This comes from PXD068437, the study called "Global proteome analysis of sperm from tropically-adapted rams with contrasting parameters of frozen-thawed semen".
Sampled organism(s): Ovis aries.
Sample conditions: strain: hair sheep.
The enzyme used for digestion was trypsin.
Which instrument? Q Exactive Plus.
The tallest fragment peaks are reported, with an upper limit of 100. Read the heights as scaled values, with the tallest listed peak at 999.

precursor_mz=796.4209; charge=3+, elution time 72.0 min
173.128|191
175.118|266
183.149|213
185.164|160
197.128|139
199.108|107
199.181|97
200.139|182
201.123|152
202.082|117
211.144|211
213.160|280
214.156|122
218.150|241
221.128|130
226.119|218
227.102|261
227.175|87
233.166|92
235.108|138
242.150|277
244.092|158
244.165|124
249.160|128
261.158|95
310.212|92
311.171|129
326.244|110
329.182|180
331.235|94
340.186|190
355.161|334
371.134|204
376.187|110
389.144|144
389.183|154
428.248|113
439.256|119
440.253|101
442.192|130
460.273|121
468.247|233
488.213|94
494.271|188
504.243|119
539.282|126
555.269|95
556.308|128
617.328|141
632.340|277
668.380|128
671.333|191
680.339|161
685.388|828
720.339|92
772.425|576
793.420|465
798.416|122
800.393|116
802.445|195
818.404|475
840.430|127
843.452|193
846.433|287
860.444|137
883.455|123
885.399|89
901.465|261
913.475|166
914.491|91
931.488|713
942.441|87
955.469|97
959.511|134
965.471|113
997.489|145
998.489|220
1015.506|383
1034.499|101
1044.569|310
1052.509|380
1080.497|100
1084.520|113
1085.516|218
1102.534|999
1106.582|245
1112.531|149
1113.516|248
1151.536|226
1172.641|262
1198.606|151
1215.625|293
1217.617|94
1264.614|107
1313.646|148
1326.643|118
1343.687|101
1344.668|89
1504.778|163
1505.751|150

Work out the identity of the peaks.
218.15 y2, 331.24 y3, 460.27 y4, 685.39 y6, 772.43 y7, 901.47 y8, 1015.51 y9, 1102.53 y10, 1215.63 y11, 1343.69 y12, 200.14 b2, 329.18 b3, 428.25 b4, 556.31 b6, 671.33 b7, 818.40 b8, 931.49 b9, 1044.57 b10, 1172.64 b11, 201.12 y2-NH3, 883.46 y8-H2O, 997.49 y9-H2O, 998.49 y9-NH3, 1084.52 y10-H2O, 1085.52 y10-NH3, 1198.61 y11-NH3, 1326.64 y12-NH3, 311.17 b3-H2O, 468.25 b5-NH3, 539.28 b6-NH3, 800.39 b8-H2O, 913.48 b9-H2O, 955.47 b18-H2O^2+, 199.18 int IL-CO, 202.08 int SN, 214.16 int LQ-CO, 226.12 int PQ, 227.18 int IL, 233.17 int FI-CO, 242.15 int LQ, 244.09 int NE, 261.16 int FI, 355.16 int PQE, 376.19 int DFI, 442.19 int ESPQ

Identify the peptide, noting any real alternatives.
AKEVGADFILQISNESPQEIAK [0.99]

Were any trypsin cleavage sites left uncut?
The peptide has 1, after K2.

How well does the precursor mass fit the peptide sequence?
m/z (calc) = 796.4199; error = +1.2 ppm.

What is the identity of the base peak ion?
m/z 1102.534 represents y10, namely the last 10 residues (SNESPQEIAK), charge 1+.